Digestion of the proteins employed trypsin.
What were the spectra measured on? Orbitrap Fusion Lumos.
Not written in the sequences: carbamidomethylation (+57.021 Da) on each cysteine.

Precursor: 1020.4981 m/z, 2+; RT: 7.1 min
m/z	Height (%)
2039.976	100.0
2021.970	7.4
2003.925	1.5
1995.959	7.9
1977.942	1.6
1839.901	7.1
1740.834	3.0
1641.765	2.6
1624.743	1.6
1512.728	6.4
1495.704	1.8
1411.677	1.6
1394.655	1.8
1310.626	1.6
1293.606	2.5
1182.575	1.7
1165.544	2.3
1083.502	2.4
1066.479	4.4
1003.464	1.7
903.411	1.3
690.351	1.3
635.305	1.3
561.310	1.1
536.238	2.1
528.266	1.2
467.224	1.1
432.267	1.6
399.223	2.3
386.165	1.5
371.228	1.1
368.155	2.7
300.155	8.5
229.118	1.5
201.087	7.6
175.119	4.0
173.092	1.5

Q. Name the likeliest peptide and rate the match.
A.
* AEVVETTQVYTEEETRR (high)

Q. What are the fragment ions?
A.
a2	173.092
y1	175.119
b2	201.087
b3	300.155
a4	371.228
b4	399.223
y3	432.267
b5	528.266
y4	561.310
y5	690.351
y7-NH3	903.411
y8-NH3	1066.479
y8	1083.502
y9-NH3	1165.544
y9	1182.575
y10-NH3	1293.606
y10	1310.626
y11-NH3	1394.655
y11	1411.677
y12-NH3	1495.704
y12	1512.728
y13-NH3	1624.743
y13	1641.765
y14	1740.834
y15	1839.901
p	2039.976

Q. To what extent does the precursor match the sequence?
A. Calculation gives m/z 1020.4976, hence an error of +0.5 ppm.

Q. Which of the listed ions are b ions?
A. b2, b3, b4 and b5.